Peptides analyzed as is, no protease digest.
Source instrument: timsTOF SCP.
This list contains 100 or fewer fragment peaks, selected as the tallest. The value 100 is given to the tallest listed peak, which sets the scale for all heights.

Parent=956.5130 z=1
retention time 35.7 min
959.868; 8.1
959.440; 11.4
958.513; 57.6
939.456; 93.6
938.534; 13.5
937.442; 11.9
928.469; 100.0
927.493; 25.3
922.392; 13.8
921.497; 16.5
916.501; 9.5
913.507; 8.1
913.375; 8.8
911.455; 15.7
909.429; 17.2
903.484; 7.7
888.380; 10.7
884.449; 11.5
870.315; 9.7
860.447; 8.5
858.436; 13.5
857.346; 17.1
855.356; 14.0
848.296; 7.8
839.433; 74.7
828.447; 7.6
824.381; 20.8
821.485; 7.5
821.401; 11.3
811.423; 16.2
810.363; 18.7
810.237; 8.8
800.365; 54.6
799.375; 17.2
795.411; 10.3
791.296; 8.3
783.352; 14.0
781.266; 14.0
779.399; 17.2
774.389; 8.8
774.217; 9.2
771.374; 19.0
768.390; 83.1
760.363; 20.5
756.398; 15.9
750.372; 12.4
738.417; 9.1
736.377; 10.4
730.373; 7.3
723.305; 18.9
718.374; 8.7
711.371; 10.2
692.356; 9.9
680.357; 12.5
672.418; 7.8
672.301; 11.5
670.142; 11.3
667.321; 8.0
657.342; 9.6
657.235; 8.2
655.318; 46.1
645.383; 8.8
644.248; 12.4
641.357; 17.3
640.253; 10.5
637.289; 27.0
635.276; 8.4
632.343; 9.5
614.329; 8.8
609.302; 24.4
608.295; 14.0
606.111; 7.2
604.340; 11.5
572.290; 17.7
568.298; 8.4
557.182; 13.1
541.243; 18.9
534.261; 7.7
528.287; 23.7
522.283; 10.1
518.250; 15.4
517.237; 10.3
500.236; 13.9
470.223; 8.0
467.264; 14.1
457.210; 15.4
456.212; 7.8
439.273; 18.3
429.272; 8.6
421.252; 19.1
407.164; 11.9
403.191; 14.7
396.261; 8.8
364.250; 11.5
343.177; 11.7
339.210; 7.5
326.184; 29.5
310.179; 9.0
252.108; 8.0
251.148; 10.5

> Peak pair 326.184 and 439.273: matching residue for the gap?
The gap amounts to 113.089; the matching residue is leucine or isoleucine (L/I) at residue mass 113.084.

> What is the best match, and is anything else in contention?
- SITSELHAV, 0.99

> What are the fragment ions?
y3 326.184, y4-H2O 421.252, y4 439.273, b5-H2O 500.236, b5 518.250, y5 568.298, b7-H2O 750.372, y7 756.398, b7 768.390, b8-H2O 821.401, b8 839.433, precursor-NH3 939.456